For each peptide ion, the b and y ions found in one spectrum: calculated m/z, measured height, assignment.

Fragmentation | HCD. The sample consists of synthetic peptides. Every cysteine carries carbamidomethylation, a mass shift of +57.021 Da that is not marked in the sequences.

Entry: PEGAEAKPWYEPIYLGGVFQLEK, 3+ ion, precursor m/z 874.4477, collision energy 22
#1 {147.113, 9} <y1>
#2 {227.103, 13} <b2>
#3 {389.239, 6} <y3>
#4 {484.204, 7} <b5>
#5 {495.785, 5} <y9^2+>
#6 {517.298, 7} <y4>
#7 {555.241, 10} <b6>
#8 {629.791, 41} <b11^2+>
#9 {664.366, 13} <y5>
#10 {678.317, 39} <b12^2+>
#11 {682.385, 65} <y12^2+>
#12 {683.336, 14} <b7>
#13 {734.859, 62} <b13^2+>
#14 {816.391, 52} <b14^2+>
#15 {820.456, 30} <y7>
#16 {872.933, 55} <b15^2+>
#17 {877.478, 100} <y8>
#18 {901.443, 20} <b16^2+>
#19 {970.004, 16} <y16^2+>
#20 {990.562, 32} <y9>
#21 {1129.531, 17} <b10>
#22 {1198.120, 14} <y21^2+>
#23 {1258.574, 26} <b11>
#24 {1363.762, 15} <y12>
#25 {1468.711, 11} <b13>

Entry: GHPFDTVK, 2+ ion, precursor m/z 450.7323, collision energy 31
#1 {147.113, 19} <y1>
#2 {195.088, 100} <b2>
#3 {246.181, 2} <y2>
#4 {347.229, 8} <y3>
#5 {353.692, 4} <y6^2+>
#6 {422.222, 3} <y7^2+>
#7 {462.256, 5} <y4>
#8 {554.236, 2} <b5>
#9 {609.324, 6} <y5>
#10 {655.283, 3} <b6>
#11 {706.377, 97} <y6>

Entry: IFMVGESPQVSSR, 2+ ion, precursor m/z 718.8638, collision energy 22
#1 {175.119, 5} <y1>
#2 {261.160, 57} <b2>
#3 {349.183, 14} <y3>
#4 {392.200, 50} <b3>
#5 {448.251, 3} <y4>
#6 {491.269, 25} <b4>
#7 {523.267, 9} <y10^2+>
#8 {548.290, 6} <b5>
#9 {588.788, 35} <y11^2+>
#10 {673.363, 35} <y6>
#11 {677.333, 11} <b6>
#12 {760.395, 31} <y7>
#13 {764.365, 8} <b7>
#14 {889.437, 14} <y8>
#15 {946.459, 100} <y9>
#16 {1045.527, 42} <y10>
#17 {1088.544, 3} <b10>
#18 {1176.568, 28} <y11>

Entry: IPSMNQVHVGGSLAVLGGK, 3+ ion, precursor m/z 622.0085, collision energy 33
#1 {147.113, 10} <y1>
#2 {204.134, 18} <y2>
#3 {211.144, 15} <b2>
#4 {261.156, 57} <y3>
#5 {298.176, 4} <b3>
#6 {374.240, 53} <y4>
#7 {454.226, 13} <b8^2+>
#8 {473.308, 17} <y5>
#9 {544.345, 16} <y6>
#10 {547.819, 21} <y12^2+>
#11 {560.782, 1} <b11^2+>
#12 {597.354, 7} <y13^2+>
#13 {604.298, 12} <b12^2+>
#14 {657.429, 6} <y7>
#15 {660.840, 1} <b13^2+>
#16 {661.383, 4} <y14^2+>
#17 {671.318, 5} <b6>
#18 {696.359, 5} <b14^2+>
#19 {718.404, 24} <y15^2+>
#20 {744.461, 6} <y8>
#21 {745.893, 3} <b15^2+>
#22 {770.387, 9} <b7>
#23 {783.925, 34} <y16^2+>
#24 {801.483, 15} <y9>
#25 {827.441, 89} <y17^2+>
#26 {858.504, 100} <y10>
#27 {875.967, 56} <y18^2+>
#28 {907.445, 4} <b8>
#29 {957.573, 47} <y11>
#30 {1094.632, 41} <y12>
#31 {1193.700, 7} <y13>
#32 {1490.778, 1} <b15>

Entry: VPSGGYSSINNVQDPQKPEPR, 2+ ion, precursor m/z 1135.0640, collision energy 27
#1 {272.172, 26} <y2>
#2 {498.267, 25} <y4>
#3 {626.362, 5} <y5>
#4 {848.415, 8} <b9>
#5 {851.473, 100} <y7>
#6 {962.458, 6} <b10>
#7 {966.500, 7} <y8>
#8 {993.487, 5} <y18^2+>
#9 {1037.003, 16} <y19^2+>
#10 {1076.501, 6} <b11>
#11 {1085.530, 23} <y20^2+>
#12 {1094.559, 6} <y9>
#13 {1418.655, 47} <b14>
#14 {1421.713, 16} <y12>
#15 {1708.861, 5} <y15>
#16 {1997.956, 8} <b19>

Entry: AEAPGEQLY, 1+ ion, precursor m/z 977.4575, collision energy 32
#1 {182.081, 16} <y1>
#2 {201.087, 13} <b2>
#3 {272.124, 9} <b3>
#4 {295.165, 5} <y2>
#5 {369.177, 1} <b4>
#6 {423.224, 7} <y3>
#7 {426.198, 3} <b5>
#8 {552.266, 1} <y4>
#9 {555.241, 11} <b6>
#10 {609.288, 1} <y5>
#11 {683.299, 15} <b7>
#12 {706.341, 100} <y6>
#13 {777.378, 19} <y7>
#14 {796.384, 10} <b8>

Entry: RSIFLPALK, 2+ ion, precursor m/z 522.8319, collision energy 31
#1 {147.113, 48} <y1>
#2 {244.140, 1} <b2>
#3 {260.197, 31} <y2>
#4 {309.192, 5} <b5^2+>
#5 {331.234, 3} <y3>
#6 {357.224, 2} <b3>
#7 {357.719, 22} <b6^2+>
#8 {393.237, 5} <b7^2+>
#9 {428.287, 31} <y4>
#10 {449.779, 1} <b8^2+>
#11 {504.293, 14} <b4>
#12 {541.371, 3} <y5>
#13 {617.377, 81} <b5>
#14 {688.439, 2} <y6>
#15 {714.430, 2} <b6>
#16 {785.467, 100} <b7>
#17 {801.523, 1} <y7>
#18 {888.555, 3} <y8>
#19 {898.551, 56} <b8>

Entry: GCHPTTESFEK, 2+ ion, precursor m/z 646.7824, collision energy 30
#1 {147.113, 15} <y1>
#2 {218.059, 6} <b2>
#3 {276.155, 7} <y2>
#4 {355.118, 59} <b3>
#5 {423.224, 4} <y3>
#6 {469.727, 9} <y8^2+>
#7 {510.256, 9} <y4>
#8 {538.256, 50} <y9^2+>
#9 {553.219, 1} <b5>
#10 {618.272, 5} <y10^2+>
#11 {639.298, 3} <y5>
#12 {740.346, 6} <y6>
#13 {783.309, 5} <b7>
#14 {841.394, 9} <y7>
#15 {870.341, 4} <b8>
#16 {938.447, 100} <y8>
#17 {1075.505, 7} <y9>
#18 {1146.452, 7} <b10>

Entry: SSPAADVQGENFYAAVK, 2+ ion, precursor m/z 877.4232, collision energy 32
#1 {147.113, 32} <y1>
#2 {175.071, 9} <b2>
#3 {246.181, 26} <y2>
#4 {317.218, 32} <y3>
#5 {343.161, 27} <b4>
#6 {388.255, 40} <y4>
#7 {414.198, 21} <b5>
#8 {529.225, 12} <b6>
#9 {551.319, 26} <y5>
#10 {628.294, 11} <b7>
#11 {698.387, 17} <y6>
#12 {790.391, 28} <y15^2+>
#13 {812.430, 28} <y7>
#14 {998.494, 100} <y9>
#15 {1126.553, 56} <y10>
#16 {1225.621, 34} <y11>
#17 {1340.648, 49} <y12>
#18 {1411.685, 29} <y13>
#19 {1482.722, 14} <y14>

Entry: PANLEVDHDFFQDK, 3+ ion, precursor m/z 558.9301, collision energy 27
#1 {147.113, 16} <y1>
#2 {169.097, 46} <b2>
#3 {262.140, 15} <y2>
#4 {283.140, 24} <b3>
#5 {390.198, 5} <y3>
#6 {396.224, 10} <b4>
#7 {438.714, 10} <b8^2+>
#8 {468.714, 30} <y7^2+>
#9 {496.228, 22} <b9^2+>
#10 {525.267, 12} <b5>
#11 {537.267, 11} <y4>
#12 {569.762, 8} <b10^2+>
#13 {575.762, 17} <y9^2+>
#14 {624.335, 5} <b6>
#15 {640.283, 25} <y10^2+>
#16 {643.296, 4} <b11^2+>
#17 {684.335, 18} <y5>
#18 {696.825, 27} <y11^2+>
#19 {707.325, 4} <b12^2+>
#20 {739.362, 11} <b7>
#21 {753.847, 100} <y12^2+>
#22 {764.839, 6} <b13^2+>
#23 {789.365, 94} <y13^2+>
#24 {799.362, 20} <y6>
#25 {936.421, 5} <y7>
#26 {1051.448, 9} <y8>
#27 {1150.516, 5} <y9>
#28 {1279.559, 4} <y10>
#29 {1285.585, 1} <b11>
#30 {1392.643, 1} <y11>

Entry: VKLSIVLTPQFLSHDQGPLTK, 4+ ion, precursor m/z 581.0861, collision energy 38
#1 {147.113, 41} <y1>
#2 {228.171, 26} <b2>
#3 {248.160, 75} <y2>
#4 {271.189, 5} <b5^2+>
#5 {320.723, 5} <b6^2+>
#6 {328.170, 2} <y9^3+>
#7 {341.255, 19} <b3>
#8 {361.245, 7} <y3>
#9 {427.789, 6} <b8^2+>
#10 {428.287, 18} <b4>
#11 {448.235, 22} <y8^2+>
#12 {458.297, 36} <y4>
#13 {489.925, 72} <y13^3+>
#14 {491.751, 29} <y9^2+>
#15 {515.319, 42} <y5>
#16 {523.607, 3} <y14^3+>
#17 {541.371, 61} <b5>
#18 {548.293, 21} <y10^2+>
#19 {621.828, 54} <y11^2+>
#20 {640.439, 81} <b6>
#21 {643.377, 35} <y6>
#22 {670.421, 2} <b12^2+>
#23 {685.857, 19} <y12^2+>
#24 {734.383, 100} <y13^2+>
#25 {753.523, 37} <b7>
#26 {758.404, 42} <y7>
#27 {784.907, 12} <y14^2+>
#28 {841.449, 2} <y15^2+>
#29 {854.571, 6} <b8>
#30 {895.463, 30} <y8>
#31 {982.495, 55} <y9>
#32 {1095.579, 27} <y10>
#33 {1242.648, 38} <y11>
#34 {1370.706, 4} <y12>
#35 {1467.759, 3} <y13>

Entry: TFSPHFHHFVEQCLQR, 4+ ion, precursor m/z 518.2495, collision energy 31
#1 {175.119, 32} <y1>
#2 {249.123, 31} <b2>
#3 {288.650, 4} <y4^2+>
#4 {303.178, 90} <y2>
#5 {336.155, 7} <b3>
#6 {416.262, 100} <y3>
#7 {496.230, 31} <b8^2+>
#8 {498.902, 4} <b12^3+>
#9 {546.597, 51} <y12^3+>
#10 {569.765, 23} <b9^2+>
#11 {570.267, 21} <b5>
#12 {576.292, 98} <y4>
#13 {578.948, 22} <y13^3+>
#14 {607.958, 35} <y14^3+>
#15 {608.798, 18} <y9^2+>
#16 {619.299, 23} <b10^2+>
#17 {677.328, 6} <y10^2+>
#18 {683.820, 39} <b11^2+>
#19 {704.351, 36} <y5>
#20 {747.849, 38} <b12^2+>
#21 {750.862, 20} <y11^2+>
#22 {819.391, 19} <y12^2+>
#23 {827.865, 5} <b13^2+>
#24 {833.393, 47} <y6>
#25 {867.918, 7} <y13^2+>
#26 {932.462, 31} <y7>
#27 {991.453, 5} <b8>
#28 {1079.530, 13} <y8>